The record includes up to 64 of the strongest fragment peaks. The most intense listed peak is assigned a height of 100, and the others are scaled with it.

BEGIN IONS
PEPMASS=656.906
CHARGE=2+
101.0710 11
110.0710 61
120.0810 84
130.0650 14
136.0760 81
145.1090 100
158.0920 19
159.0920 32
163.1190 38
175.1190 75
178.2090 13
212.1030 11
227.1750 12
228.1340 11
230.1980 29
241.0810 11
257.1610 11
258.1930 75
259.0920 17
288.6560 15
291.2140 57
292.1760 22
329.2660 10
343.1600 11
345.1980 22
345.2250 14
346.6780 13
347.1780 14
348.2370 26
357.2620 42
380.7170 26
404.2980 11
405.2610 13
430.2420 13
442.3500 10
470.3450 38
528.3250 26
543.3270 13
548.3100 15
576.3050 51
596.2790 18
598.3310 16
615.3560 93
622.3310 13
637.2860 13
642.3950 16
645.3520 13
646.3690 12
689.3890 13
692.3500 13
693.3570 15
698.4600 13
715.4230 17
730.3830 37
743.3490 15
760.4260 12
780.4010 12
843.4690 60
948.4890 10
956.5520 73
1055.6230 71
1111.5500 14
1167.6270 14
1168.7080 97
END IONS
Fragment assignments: y1 (175.1190), y5 (615.3560), y6 (730.3830), y7 (843.4690), y8 (956.5520), y9 (1055.6230), b1 (258.1930), b2 (357.2620), b3 (470.3450), b5 (698.4600), y1-NH3 (158.0920), y2-NH3 (257.1610), y5-NH3 (598.3310), a1 (230.1980), a2 (329.2660), a3 (442.3500), internal-LDN (343.1600), intact tag (145.1090)
Ranked matches:
#1 [+144.1021]-LVLLDNLNVR: almost certain
Modifications: an iTRAQ 4-plex tag on the N-terminus | Elemental formula: C56[13C]3H105N16[15N]O16 | Matched intensity: 42% | Protein match: Dolichyl-diphosphooligosaccharide--protein glycosyltransferase 48 kDa subunit (Ddost, O54734) | Protein positions: 33-42 | Protein's organism: Mus musculus | Measured neutral mass: 1311.797 Da | Residues whose order the peaks leave open: N6-V9

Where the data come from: The sample was prepared from Mus musculus. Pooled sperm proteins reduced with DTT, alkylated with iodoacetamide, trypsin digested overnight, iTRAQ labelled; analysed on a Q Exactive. Sample details: material: sperm; itraq mix: Cmtm4 knockout and wild type. The peptides come from proteins digested with trypsin. Data were collected on Q Exactive.